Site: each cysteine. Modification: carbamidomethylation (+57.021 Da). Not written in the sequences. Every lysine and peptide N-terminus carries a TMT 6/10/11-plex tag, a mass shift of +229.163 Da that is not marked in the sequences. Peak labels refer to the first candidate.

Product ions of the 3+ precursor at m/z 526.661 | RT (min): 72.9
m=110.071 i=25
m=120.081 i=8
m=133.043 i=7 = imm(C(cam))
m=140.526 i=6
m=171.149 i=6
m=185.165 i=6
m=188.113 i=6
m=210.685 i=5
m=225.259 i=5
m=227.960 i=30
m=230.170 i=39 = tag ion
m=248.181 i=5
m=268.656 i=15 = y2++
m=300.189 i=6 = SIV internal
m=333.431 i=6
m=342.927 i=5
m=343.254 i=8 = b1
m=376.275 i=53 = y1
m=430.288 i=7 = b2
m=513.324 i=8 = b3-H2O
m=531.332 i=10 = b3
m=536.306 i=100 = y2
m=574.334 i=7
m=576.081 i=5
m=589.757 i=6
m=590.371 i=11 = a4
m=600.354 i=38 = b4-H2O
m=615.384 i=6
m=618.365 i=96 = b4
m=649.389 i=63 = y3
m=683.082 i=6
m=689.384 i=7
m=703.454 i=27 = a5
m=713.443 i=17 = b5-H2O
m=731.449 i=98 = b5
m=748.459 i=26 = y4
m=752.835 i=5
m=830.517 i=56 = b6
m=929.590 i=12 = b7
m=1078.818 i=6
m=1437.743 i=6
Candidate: LSTSIVVLCK
Match confidence: 0.99
Modifications: only the fixed ones | Elemental formula: C65[13C]8H130N14[15N]2O19S | Calculated mass: 1576.9628 Da | Intensity explained: 81% | Bonds covered: 9 of 9 | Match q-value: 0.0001 | Measured neutral mass: 1576.961 Da | Residues whose order the peaks leave open: none

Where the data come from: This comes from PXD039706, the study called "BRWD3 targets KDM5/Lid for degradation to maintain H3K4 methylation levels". The specimen is from Drosophila melanogaster. Experimental condition: material: embryos; time: 18-24 h after egg laying; extract: anti-HA immunoprecipitation; mixed conditions: BRWD3-HA IP and Oregon-R control IP, 3 replicates each. The enzyme used for digestion was trypsin. Mass spectrometer: Orbitrap Fusion. Fragmentation method: HCD.